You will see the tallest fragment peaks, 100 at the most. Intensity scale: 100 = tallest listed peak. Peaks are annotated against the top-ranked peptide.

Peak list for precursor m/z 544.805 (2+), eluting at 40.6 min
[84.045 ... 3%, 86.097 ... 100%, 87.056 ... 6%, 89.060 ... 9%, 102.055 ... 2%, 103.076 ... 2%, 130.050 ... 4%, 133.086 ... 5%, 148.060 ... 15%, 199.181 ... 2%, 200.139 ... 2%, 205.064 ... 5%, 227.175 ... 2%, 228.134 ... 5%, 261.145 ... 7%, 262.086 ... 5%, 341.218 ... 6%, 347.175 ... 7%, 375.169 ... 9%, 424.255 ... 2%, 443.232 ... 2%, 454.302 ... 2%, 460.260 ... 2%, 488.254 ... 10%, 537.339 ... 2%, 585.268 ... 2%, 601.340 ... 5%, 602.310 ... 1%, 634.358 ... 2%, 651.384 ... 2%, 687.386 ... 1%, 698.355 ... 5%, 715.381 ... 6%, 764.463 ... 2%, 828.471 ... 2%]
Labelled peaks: 148.060 y1 +E, 261.145 y2 +I, 205.064 b2 +M[Oxidation]G, 262.086 b3 +G, 375.169 b4 +I, 488.254 b5 +L, 601.340 b6 +L, 715.381 b7 +N, 828.471 b8 +L, 130.050 y1-H2O, 424.255 b5-CH4SO, 537.339 b6-CH4SO, 651.384 b7-CH4SO, 698.355 b7-NH3, 764.463 b8-CH4SO, 347.175 a4, 460.260 a5, 687.386 a7, 199.181 internal IL-CO, 200.139 internal LN-CO, 227.175 internal IL, 228.134 internal LN, 341.218 internal LLN, 454.302 internal ILLN, 84.045 Imm-E-H2O, 86.097 Imm-L/I, 87.056 Imm-N, 102.055 Imm-E
Peptide call: M[Oxidation]GGILLNLIE [firm, 99%]
Modified residues: oxidation on M1 | Molecular formula: C48H85N11O15S | Theoretical neutral mass: 1087.5947 Da | Intensity explained: 90% | Cleavages seen: 8 of 9 | Source protein: H(+)-exporting diphosphatase (LMXM_30_1220, E9B1S0) | Taxon: Leishmania mexicana | Precursor neutral mass: 1087.595 Da | Residues the ladder does not order: M1-G2

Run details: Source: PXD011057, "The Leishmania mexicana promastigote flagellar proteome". The sample is from Leishmania mexicana MHOM/GT/2001/U1103. The sample: run type: fraction series; time: promastigote stage; material: deflagellated cell bodies; extract: detergent-soluble (1% octylglucoside supernatant); fraction: gel slice 3. The peptides result from digestion with trypsin. The instrument in this experiment was Q Exactive.